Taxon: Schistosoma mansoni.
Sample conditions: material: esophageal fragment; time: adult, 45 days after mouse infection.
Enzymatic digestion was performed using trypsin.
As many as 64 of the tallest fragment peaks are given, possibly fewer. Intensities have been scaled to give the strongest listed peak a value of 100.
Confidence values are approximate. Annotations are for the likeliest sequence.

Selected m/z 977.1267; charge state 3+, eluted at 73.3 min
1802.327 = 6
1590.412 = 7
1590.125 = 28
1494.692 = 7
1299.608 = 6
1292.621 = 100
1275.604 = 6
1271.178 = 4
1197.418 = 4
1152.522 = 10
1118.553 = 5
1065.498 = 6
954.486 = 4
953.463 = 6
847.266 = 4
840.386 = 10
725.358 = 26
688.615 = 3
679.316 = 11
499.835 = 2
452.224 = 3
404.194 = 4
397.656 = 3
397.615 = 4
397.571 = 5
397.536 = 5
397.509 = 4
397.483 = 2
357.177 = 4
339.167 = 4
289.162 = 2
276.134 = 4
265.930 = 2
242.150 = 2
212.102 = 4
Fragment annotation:
289.162: y_2
452.224: y_3
725.358: y_6
840.386: y_7
953.463: y_8
1292.621: y_11
1494.692: y_13
276.134: b_2
404.194: b_3
1118.553: b_10
1275.604: y_11-NH3
212.102: internal-PN
242.150: internal-QL
357.177: internal-QLD
Putative IDs: {"FQQLQTLSGDWMAMPNQLDSSVYNR": "very likely"}
Mods: none; Molecular formula: C127H193N35O41S2; Precursor error: +1.6 ppm; Explained intensity: 60%; Protein: Laminin subunit alpha-1 (A0A5K4FDV5); Protein positions: 281-305; Measured neutral mass: 2928.358 Da